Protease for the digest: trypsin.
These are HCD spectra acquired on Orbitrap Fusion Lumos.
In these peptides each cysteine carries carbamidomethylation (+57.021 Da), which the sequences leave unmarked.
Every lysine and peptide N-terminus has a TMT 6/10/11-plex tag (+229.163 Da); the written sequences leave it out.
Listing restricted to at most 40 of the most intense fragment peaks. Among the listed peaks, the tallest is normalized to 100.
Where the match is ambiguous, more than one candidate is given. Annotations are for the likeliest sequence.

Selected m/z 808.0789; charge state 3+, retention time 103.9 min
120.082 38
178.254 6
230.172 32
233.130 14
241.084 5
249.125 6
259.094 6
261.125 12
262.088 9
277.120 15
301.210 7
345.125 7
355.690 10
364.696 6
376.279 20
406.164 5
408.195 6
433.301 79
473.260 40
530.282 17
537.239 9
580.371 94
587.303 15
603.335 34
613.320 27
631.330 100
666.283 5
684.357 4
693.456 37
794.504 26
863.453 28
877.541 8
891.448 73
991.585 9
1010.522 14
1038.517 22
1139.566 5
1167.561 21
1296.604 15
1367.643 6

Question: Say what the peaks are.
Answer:
ion	m/z
imm(F)	120.082
tag ion	230.172
internal PY-28	233.130
internal EE-18	241.084
internal FE-28	249.125
internal EE	259.094
internal PY	261.125
internal NM[Oxidation]	262.088
internal FE	277.120
b1	301.210
y1	376.279
internal FEE	406.164
internal PYF	408.195
y2	433.301
b3	473.260
b4	530.282
internal PYFE	537.239
y3	580.371
a5	603.335
b5-18	613.320
b5	631.330
internal PYFEE	666.283
y4	693.456
y5	794.504
a7	863.453
y6-64	877.541
b7	891.448
y7-64	991.585
a8	1010.522
b8	1038.517
a9	1139.566
b9	1167.561
b10	1296.604
b11	1367.643

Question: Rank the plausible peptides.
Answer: AGDGTPYFEEANM[Oxidation]TLFGK
Estimated probability: 99%

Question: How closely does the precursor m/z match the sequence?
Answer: +9.1 ppm, based on a calculated m/z of 808.0715.

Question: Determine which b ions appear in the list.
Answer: b1, b3, b4, b5, b7, b8, b9, b10 and b11.

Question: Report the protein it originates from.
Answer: Flavin reductase like domain-containing protein (Dhaf_2545, B8FV63), residues 111 to 128.

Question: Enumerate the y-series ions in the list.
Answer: y1, y2, y3, y4 and y5.